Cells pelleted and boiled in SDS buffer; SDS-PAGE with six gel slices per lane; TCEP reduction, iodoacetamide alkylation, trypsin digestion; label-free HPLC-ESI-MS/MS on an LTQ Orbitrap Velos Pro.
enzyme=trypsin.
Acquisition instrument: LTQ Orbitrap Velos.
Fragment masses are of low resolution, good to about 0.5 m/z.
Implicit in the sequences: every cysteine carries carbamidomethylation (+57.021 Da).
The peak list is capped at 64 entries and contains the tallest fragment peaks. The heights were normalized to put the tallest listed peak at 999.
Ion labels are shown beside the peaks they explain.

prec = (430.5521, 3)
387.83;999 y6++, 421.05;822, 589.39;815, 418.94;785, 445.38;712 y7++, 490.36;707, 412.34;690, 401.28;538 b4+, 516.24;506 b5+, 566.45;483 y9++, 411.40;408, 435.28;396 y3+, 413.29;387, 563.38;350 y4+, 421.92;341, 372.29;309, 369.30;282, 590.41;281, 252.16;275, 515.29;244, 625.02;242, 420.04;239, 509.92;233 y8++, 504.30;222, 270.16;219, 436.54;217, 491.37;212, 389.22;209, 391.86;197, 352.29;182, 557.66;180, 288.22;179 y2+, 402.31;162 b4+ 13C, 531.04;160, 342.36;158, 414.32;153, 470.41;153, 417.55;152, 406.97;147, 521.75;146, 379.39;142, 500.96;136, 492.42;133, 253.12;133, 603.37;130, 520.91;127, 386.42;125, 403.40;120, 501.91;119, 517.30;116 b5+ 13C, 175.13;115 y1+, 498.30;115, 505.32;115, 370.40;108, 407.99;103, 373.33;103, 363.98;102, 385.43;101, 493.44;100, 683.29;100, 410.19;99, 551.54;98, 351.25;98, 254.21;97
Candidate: GTLEDPNQFIR (confidence 99%)
Modifications: none; Mass error: -5.2 ppm; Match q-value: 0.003; Precursor neutral mass: 1288.634 Da; Residues whose order the peaks leave open: G1-T2, P6-N7